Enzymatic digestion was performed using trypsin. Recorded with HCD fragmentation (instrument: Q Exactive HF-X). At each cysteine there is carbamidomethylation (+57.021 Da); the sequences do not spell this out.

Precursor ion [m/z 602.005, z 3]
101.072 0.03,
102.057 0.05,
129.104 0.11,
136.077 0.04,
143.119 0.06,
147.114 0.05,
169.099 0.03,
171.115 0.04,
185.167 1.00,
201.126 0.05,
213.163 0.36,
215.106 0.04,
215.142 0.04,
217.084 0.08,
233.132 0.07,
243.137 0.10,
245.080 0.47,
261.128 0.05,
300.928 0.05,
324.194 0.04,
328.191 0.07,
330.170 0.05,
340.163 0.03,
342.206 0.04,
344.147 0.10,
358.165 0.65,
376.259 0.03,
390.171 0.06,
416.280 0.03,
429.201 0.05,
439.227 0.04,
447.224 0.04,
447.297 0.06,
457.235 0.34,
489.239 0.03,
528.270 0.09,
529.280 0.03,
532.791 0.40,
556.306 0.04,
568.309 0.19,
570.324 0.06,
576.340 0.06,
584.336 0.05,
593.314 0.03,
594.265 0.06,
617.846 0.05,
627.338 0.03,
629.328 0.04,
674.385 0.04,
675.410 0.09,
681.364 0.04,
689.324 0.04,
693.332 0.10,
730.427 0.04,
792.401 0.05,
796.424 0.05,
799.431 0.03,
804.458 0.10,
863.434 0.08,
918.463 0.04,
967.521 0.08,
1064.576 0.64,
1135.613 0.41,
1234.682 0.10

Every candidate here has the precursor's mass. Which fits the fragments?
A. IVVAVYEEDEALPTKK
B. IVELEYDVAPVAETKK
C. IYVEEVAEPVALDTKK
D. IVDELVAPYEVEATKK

IVDELVAPYEVEATKK, option D. Number of matched b and y ions: 4 for A, 8 for B, 3 for C and 19 for D.

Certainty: 0.99
Labelled peaks: 147.11 [y1], 376.26 [y3], 447.30 [y4], 576.34 [y5], 675.41 [y6], 804.46 [y7], 967.52 [y8], 1064.58 [y9], 532.79 [y9^2], 1135.61 [y10], 568.31 [y10^2], 1234.68 [y11], 617.85 [y11^2], 674.39 [y12^2], 796.42 [y14^2], 213.16 [b2], 328.19 [b3], 457.24 [b4], 570.32 [b5], 129.10 [y1-H2O], 439.23 [b4-H2O], 185.17 [a2], 143.12 [internal VA-CO], 169.10 [internal AP], 171.12 [internal VA], 215.11 [internal VD], 215.14 [internal EL-CO], 217.08 [internal DE-CO], 233.13 [internal PY-CO], 243.14 [internal EL], 245.08 [internal DE], 261.13 [internal PY], 324.19 [internal ELV-H2O], 342.21 [internal ELV], 344.15 [internal VDE], 358.17 [internal DEL], 390.17 [internal PYE], 429.20 [internal EVEA], 489.24 [internal PYEV], 689.32 [internal PYEVEA], 102.06 [imm E], 136.08 [imm Y]